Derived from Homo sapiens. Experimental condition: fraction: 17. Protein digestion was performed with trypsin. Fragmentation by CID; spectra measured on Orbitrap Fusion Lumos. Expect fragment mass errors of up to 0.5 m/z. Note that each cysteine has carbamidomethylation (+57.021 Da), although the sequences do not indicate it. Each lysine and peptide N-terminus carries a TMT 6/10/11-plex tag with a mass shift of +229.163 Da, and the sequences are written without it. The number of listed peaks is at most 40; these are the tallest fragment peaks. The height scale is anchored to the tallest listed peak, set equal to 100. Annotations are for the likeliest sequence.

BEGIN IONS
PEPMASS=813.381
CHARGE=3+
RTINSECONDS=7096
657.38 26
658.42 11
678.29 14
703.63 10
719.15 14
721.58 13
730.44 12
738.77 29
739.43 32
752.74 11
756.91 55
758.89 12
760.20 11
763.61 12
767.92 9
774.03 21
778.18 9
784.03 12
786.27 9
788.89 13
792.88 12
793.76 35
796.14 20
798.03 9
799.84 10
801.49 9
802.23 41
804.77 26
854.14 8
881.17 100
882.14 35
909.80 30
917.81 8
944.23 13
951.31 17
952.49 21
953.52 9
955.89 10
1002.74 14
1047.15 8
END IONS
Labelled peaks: 719.15 [b4]; 738.77 [b10++]; 881.17 [b13++ +ANV]
Possible peptides: {"VYINYYDMNAANVGWNNST": "60%"}